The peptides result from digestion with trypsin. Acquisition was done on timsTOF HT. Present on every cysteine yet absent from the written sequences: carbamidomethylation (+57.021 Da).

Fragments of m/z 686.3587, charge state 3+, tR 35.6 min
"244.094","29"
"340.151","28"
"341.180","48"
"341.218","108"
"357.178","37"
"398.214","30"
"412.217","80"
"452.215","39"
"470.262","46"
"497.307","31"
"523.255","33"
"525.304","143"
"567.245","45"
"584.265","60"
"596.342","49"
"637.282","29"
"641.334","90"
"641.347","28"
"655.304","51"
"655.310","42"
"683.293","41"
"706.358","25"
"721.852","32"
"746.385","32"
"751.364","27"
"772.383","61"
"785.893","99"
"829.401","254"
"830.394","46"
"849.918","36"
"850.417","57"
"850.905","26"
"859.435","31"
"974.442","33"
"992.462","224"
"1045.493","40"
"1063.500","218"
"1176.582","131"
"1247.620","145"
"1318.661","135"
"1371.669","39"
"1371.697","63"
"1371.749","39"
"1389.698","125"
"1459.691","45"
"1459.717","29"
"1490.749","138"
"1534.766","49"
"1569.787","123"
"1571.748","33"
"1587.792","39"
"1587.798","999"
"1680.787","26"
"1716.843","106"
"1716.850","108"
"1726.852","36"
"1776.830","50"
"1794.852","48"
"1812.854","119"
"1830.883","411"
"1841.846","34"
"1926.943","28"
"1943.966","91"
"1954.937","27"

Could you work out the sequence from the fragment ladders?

The precursor is at m/z 686.3587, its charge is 3+, and its neutral mass is 2056.054 Da.

y ions, from the C-terminus, starting at water plus a proton (19.018):
y? 398.214: +379.196 = an unassigned stretch
y? 641.334: +243.120 = a gap (could be D + K, or G + W, or R + S, in either order)
y? 772.383: +131.049 = M
y? 829.401: +57.018 = G
y? 992.462: +163.061 = Y
y? 1063.500: +71.038 = A
y? 1176.582: +113.082 = L/I
y? 1247.620: +71.038 = A
y? 1318.661: +71.041 = A
y? 1389.698: +71.037 = A
y? 1490.749: +101.051 = T
y? 1587.792: +97.043 = P
y? 1716.843: +129.051 = E
y? 1830.883: +114.040 = N
y? 1943.966: +113.083 = L/I
Last y ion to MH+: 113.10 = L/I

From a start of one proton (1.007), the b ions read from the N-terminal end:
b? 341.218: +340.211 = an unassigned stretch
b? 470.262: +129.044 = E

Partial sequence: LLNEPTAAALAYGM{243.120}{379.196}. Any L could be I.

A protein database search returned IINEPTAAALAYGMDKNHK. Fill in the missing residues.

Gap 243.120 -> DK (243.122)
Gap 379.196 -> NHK (379.197)
Total: 2056.041 Da calculated, 2056.054 Da from the precursor.

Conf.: almost certain, 99%
Labelled peaks: 398.21 is y(3), 641.33 is y(5), 772.38 is y(6), 829.40 is y(7), 992.46 is y(8), 1063.50 is y(9), 1176.58 is y(10), 1247.62 is y(11), 1318.66 is y(12), 1389.70 is y(13), 1490.75 is y(14), 1587.79 is y(15), 1716.84 is y(16), 1830.88 is y(17), 1943.97 is y(18), 341.22 is b(3), 470.26 is b(4), 974.44 is y(8)-H2O, 1045.49 is y(9)-H2O, 523.26 is y(9)-H2O²⁺, 1371.70 is y(13)-H2O, 1569.79 is y(15)-H2O, 785.89 is y(15)-NH3²⁺, 849.92 is y(16)-H2O²⁺, 850.42 is y(16)-NH3²⁺, 1812.85 is y(17)-H2O, 1926.94 is y(18)-NH3, 244.09 is int(NE), 341.18 is int(PTAA), 357.18 is int(INE), 412.22 is int(PTAAA), 525.30 is int(PTAAAL)